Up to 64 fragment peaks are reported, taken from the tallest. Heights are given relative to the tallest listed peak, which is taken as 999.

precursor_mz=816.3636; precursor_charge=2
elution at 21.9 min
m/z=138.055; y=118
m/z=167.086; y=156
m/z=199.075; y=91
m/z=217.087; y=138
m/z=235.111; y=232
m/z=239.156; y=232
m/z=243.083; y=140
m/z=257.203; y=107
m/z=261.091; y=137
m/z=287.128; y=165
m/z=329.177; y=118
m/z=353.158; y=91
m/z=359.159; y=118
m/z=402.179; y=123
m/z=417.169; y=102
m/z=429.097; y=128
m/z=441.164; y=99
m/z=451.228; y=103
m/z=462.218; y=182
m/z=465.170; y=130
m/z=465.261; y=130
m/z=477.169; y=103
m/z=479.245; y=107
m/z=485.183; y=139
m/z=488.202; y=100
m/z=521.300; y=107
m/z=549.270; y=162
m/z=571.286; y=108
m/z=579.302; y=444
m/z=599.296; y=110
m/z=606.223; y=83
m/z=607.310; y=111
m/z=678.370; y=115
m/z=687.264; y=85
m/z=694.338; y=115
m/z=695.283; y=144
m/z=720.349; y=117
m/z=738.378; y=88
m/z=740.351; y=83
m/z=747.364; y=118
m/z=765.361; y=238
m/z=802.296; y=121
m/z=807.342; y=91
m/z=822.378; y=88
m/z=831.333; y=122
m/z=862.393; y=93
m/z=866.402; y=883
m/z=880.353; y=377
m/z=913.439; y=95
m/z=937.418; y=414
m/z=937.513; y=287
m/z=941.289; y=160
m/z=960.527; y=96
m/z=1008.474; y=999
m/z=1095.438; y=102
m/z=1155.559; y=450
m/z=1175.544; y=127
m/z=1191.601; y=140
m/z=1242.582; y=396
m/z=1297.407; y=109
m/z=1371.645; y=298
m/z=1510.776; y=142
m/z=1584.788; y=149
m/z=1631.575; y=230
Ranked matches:
1. EMESFAATADFREQ	almost certain, 99%
PTMs: none; Calculated monoisotopic mass: 1630.6933 Da; Mass error: +11.8 ppm; Intensity explained: 49%; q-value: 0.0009; Protein match: Ras-related protein Ral-A (RALA, P11233); Residues: 97-110; Protein's organism: Homo sapiens; Precursor neutral mass: 1630.713 Da
Marked peaks: 199.075 -> int ES-H2O; 217.087 -> int ES; 235.111 -> int SF; 243.083 -> b2-H2O; 261.091 -> b2; 359.159 -> int ATAD; 477.169 -> b4; 579.302 -> y4; 606.223 -> b5-H2O; 694.338 -> y5; 695.283 -> b6; 747.364 -> y6-H2O; 765.361 -> y6; 807.342 -> prec-H2O++; 866.402 -> y7; 937.418 -> y8; 1008.474 -> y9; 1155.559 -> y10; 1242.582 -> y11; 1371.645 -> y12

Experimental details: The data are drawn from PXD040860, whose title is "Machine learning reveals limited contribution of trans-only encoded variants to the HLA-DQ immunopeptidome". Species of origin: Homo sapiens. The sample: run type: fraction series; strain: IHW09063; material: HLA-homozygous B lymphoblastoid cells; medium: RPMI with 15% fetal bovine serum and sodium pyruvate; extract: HLA-DQ-bound peptides (SPVL3 antibody affinity eluate); fraction: RP-HPLC fraction 20. These peptides were analyzed without prior protease digestion. Mass spectrometer: TripleTOF 5600.